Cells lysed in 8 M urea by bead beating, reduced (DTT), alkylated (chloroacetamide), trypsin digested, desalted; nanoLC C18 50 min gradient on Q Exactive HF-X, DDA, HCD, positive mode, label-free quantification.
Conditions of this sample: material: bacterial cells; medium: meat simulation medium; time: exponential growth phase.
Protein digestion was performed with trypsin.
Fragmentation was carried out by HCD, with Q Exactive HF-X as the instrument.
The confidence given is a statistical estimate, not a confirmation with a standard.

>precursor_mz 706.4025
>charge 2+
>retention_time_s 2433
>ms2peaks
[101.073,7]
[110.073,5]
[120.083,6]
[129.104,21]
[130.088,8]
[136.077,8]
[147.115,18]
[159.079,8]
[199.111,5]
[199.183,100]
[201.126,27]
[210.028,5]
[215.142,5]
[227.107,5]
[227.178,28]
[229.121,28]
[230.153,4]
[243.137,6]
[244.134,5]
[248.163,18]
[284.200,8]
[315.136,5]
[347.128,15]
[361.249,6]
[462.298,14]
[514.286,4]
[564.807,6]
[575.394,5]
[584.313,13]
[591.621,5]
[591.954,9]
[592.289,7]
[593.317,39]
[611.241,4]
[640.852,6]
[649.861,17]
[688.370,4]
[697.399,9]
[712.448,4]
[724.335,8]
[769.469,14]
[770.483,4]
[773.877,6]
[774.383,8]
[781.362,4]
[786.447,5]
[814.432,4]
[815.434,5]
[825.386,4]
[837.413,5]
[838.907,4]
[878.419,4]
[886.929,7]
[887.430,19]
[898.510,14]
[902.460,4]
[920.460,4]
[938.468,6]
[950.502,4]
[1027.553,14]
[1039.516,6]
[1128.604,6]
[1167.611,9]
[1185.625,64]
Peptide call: LIGTEEGHITLTK
Confidence in the match: 99%
Not ruled out: nothing close
Modified residues: none | Elemental formula: C62H106N16O21 | Theoretical neutral mass: 1410.7718 Da | Mass error: +13.2 ppm | Backbone bonds with an ion: 12 of 12 | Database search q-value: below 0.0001 | From protein: Acetate kinase (ackA, A0AB35G0G8) | Protein positions: 55-67 | Protein's organism: Leuconostoc gelidum | Observed mass: 1410.790 Da
Annotated peaks:
y1: 147.12
y2: 248.16
y3: 361.25
y4: 462.30
y6: 712.45
y7: 769.47
y8: 898.51
y9: 1027.55
y10: 1128.60
y10^2: 564.81
y11: 1185.63
y11^2: 593.32
y12^2: 649.86
b2: 227.18
b3: 284.20
b8: 837.41
b9: 950.50
y1-18: 129.10
y1-17: 130.09
y2-18: 230.15
y11-18: 1167.61
y11-18^2: 584.31
y12-18^2: 640.85
a2: 199.18
precursor-18^2: 697.40
internal GT: 159.08
internal IT: 215.14
Imm-H: 110.07